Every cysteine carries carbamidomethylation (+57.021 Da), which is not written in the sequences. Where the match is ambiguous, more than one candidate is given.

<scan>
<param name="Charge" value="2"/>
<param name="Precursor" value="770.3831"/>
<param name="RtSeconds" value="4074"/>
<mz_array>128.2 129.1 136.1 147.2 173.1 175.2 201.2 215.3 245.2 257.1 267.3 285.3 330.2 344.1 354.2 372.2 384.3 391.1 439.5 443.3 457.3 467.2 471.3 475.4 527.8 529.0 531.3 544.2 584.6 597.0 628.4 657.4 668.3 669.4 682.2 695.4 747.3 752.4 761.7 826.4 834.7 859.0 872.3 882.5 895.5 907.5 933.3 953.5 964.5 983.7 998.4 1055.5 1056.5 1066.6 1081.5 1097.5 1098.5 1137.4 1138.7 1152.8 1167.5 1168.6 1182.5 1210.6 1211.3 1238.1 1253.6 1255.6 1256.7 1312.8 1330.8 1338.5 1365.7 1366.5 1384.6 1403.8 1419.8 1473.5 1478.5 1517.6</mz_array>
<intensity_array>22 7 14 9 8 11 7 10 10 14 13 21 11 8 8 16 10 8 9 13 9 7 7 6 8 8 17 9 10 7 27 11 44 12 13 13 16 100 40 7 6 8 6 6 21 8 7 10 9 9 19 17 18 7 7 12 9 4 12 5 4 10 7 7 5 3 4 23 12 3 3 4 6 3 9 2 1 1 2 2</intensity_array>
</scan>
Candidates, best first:
* [Acetyl]-LESLCNIHENIR (prob. 0.80)
Observed mass: 1538.752 Da
Peak assignments: 668.3 y(5)+ | 761.7 p-H2O++ | 628.4 y(10)++ | 1255.6 y(10)+ | 128.2 a(1)+ | 895.5 y(7)+ | 285.3 b(2)+ | 531.3 y(4)+ | 1055.5 y(8)+ | 372.2 b(3)+ | 257.1 a(2)+ | 267.3 b(2)-H2O+ | 1256.7 y(10)+ 13C | 1138.7 b(9)+ | 669.4 y(5)+ 13C | 175.2 y(1)+ | 1168.6 y(9)+ | 384.3 y(3)-H2O+ | 1384.6 y(11)+ | 439.5 y(7)-H2O++ | 457.3 a(4)+ | 344.1 a(3)+ | 354.2 b(3)-H2O+ | 467.2 b(4)-H2O+ | 872.3 b(7)+ | 1365.7 b(11)+ | 1366.5 b(11)+ 13C

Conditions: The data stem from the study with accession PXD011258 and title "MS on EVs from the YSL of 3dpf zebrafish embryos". Organism of origin: Danio rerio. Digestion enzyme: trypsin. Tandem mass spectra were obtained on LTQ Orbitrap by means of HCD fragmentation. Expect fragment mass errors of up to 0.5 m/z.